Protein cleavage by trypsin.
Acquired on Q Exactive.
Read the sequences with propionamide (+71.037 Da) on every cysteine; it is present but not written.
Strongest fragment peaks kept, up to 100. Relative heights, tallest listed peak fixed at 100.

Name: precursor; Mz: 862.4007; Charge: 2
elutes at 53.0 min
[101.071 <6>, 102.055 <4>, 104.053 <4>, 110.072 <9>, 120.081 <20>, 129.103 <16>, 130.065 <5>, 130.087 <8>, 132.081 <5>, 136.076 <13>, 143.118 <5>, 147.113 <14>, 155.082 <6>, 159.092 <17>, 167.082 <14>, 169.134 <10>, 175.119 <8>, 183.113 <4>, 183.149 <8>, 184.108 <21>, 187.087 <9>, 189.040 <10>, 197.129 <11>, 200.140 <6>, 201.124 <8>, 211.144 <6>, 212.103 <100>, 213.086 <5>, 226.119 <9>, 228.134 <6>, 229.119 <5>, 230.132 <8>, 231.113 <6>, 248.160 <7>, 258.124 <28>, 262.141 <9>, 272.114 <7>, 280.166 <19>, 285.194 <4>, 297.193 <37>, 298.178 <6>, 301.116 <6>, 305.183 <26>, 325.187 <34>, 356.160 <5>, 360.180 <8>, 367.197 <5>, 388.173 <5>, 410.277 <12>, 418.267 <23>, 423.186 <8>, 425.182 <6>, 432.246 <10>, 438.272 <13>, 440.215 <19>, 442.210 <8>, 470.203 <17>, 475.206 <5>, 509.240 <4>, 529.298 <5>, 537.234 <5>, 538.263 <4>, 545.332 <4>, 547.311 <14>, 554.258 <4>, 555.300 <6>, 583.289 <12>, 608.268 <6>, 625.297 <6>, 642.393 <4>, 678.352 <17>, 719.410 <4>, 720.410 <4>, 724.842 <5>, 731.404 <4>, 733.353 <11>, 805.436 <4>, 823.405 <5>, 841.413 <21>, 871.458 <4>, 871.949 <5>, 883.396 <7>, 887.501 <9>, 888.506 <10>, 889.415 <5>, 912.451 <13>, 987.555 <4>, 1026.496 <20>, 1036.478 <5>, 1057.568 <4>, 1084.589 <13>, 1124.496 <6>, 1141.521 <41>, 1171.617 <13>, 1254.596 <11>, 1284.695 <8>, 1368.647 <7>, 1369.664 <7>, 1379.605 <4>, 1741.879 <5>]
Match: [-17.0265]-QFPNIDNAYMELGTK
Estimated confidence: high, 90%
Mods: cyclisation to pyroglutamate on the N-terminus | Molecular formula: C77H114N18O25S | Calculated mass: 1722.7923 Da | Precursor error: -3.2 ppm | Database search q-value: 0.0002 | Precursor neutral mass: 1722.787 Da
Annotation: 1141.521 y10; 305.183 y3; 418.267 y4; 841.413 y7; 120.081 Imm-F; 1026.496 y9; 440.215 internal PNID; 470.203 b4; 678.352 y6; 129.103 y1-H2O; 147.113 y1; 547.311 y5; 136.076 Imm-Y; 912.451 y8; 583.289 b5; 733.353 y13^2+; 1254.596 y11; 442.210 a4; 130.087 y1-NH3; 248.160 y2; 883.396 b8; 1368.647 y12; 625.297 internal PNIDNA; 301.116 internal DNA; 1124.496 y10-NH3; 101.071 Imm-Q; 231.113 a2; 529.298 y5-H2O; 724.842 y13-NH3^2+; 823.405 y7-H2O; 356.160 b3; 554.258 internal PNIDN; 102.055 Imm-E; 104.053 Imm-M
Apparently also in the isolation window: LPGGIISPQQWLGIDK, 2+, precursor 861.49. Ions: 211.144 b2; 262.141 y2; 325.187 b4; 432.246 y4; 438.272 b5; 545.332 y5; 1171.617 y10; 1284.695 y11